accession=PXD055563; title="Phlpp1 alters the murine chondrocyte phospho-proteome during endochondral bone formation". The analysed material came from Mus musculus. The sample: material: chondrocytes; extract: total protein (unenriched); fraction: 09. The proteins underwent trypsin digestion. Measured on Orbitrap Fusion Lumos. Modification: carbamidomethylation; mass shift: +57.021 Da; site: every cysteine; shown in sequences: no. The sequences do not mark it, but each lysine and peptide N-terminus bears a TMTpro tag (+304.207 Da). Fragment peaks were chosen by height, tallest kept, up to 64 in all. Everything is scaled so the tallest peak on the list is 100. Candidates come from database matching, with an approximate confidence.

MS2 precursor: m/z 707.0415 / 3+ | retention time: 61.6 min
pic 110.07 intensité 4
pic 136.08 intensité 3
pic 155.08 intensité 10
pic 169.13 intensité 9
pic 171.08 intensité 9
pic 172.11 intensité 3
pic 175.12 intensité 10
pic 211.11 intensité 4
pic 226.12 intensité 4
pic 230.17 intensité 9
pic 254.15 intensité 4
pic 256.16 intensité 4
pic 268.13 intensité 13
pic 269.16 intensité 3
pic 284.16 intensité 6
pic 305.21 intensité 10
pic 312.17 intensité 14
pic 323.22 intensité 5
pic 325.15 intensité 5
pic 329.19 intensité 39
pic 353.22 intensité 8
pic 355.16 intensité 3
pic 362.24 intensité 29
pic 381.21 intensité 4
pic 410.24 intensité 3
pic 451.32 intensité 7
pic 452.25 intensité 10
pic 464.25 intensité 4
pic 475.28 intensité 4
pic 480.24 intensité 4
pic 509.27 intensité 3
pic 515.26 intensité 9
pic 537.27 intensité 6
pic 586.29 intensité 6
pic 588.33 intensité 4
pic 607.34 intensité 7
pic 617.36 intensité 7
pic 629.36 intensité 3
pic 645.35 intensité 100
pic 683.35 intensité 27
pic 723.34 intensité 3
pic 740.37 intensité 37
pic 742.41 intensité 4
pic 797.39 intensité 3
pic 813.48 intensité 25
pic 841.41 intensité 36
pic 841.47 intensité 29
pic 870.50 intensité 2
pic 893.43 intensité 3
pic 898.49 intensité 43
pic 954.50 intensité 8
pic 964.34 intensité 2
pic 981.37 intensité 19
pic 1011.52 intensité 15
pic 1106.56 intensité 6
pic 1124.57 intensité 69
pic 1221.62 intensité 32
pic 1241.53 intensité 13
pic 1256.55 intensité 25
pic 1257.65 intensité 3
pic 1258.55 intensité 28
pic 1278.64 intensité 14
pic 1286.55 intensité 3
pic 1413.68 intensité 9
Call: GP[Oxidation]P[Oxidation]GPVGPP[Oxidation]GLTGPAGEPGR (confidence 90%)
Chemical formula: C86[13C]7H148N24[15N]2O30; Theoretical neutral mass: 2118.1030 Da; Mass error: -0.2 ppm; Bonds covered: 17 of 19; Protein match: Collagen alpha-1(II) chain (Col2a1, P28481); Residues: 1017-1036; Protein's organism: Mus musculus; Order not shown by the fragments: G16-E17, P18-G19
Interpreted peaks: 175.12 [y1]; 329.19 [y3]; 515.26 [y5]; 586.29 [y6]; 683.35 [y7]; 740.37 [y8]; 841.41 [y9]; 954.50 [y10]; 1011.52 [y11]; 1124.57 [y12]; 1221.62 [y13]; 1278.64 [y14]; 362.24 [b1]; 475.28 [b2]; 588.33 [b3]; 645.35 [b4]; 742.41 [b5]; 841.47 [b6]; 898.49 [b7]; 312.17 [y3-NH3]; 723.34 [y8-NH3]; 1106.56 [y12-H2O]; 617.36 [a4]; 813.48 [a6]; 870.50 [a7]; 155.08 [internal GP]; 171.08 [internal P[Oxidation]G]; 211.11 [internal PP[Oxidation]]; 226.12 [internal GPA]; 254.15 [internal GPV]; 268.13 [internal P[Oxidation]GP]; 284.16 [internal P[Oxidation]GL]; 325.15 [internal GPP[Oxidation]G]; 355.16 [internal PAGE]; 381.21 [internal PP[Oxidation]GL]; 464.25 [internal PVGPP[Oxidation]]; 480.24 [internal P[Oxidation]P[Oxidation]GPV]; 537.27 [internal P[Oxidation]P[Oxidation]GPVG]; 305.21 [whole tag]